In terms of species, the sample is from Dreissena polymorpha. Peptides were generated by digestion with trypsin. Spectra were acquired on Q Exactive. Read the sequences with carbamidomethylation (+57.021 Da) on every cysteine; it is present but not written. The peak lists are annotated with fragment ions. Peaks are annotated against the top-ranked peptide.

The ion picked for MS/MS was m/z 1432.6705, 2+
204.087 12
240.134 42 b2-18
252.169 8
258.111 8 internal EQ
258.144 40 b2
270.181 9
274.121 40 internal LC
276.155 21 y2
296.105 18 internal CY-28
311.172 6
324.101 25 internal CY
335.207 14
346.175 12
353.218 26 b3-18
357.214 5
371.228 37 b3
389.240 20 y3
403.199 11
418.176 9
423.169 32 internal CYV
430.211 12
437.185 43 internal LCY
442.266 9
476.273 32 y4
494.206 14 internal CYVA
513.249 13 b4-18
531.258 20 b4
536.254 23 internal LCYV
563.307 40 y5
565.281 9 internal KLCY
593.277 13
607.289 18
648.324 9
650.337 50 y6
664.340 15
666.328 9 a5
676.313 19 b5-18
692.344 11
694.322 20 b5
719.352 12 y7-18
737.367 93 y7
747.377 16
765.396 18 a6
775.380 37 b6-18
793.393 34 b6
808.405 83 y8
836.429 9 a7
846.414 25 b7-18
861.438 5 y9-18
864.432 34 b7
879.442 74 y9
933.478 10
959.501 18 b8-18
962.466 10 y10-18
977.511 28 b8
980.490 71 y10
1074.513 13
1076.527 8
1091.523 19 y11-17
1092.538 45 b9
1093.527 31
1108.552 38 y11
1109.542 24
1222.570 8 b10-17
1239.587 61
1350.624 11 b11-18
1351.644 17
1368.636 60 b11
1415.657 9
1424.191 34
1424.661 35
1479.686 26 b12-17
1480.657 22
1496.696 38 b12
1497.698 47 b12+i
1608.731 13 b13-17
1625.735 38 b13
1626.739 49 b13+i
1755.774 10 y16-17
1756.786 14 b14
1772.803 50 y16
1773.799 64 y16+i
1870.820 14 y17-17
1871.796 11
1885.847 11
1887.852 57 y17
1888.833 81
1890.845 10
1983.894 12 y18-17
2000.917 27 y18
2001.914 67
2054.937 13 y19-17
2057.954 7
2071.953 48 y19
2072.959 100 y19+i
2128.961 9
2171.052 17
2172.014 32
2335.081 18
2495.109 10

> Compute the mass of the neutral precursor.
It comes to 2863.326 Da, via (m/z − 1.00728) × 2.

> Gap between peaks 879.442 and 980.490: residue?
Gap 101.048: threonine (T), residue mass 101.048.

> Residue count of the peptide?
25 residues.

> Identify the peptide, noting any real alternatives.
EKLCYVALDFEQEMQTAASSSSLEK
Reliability: near certain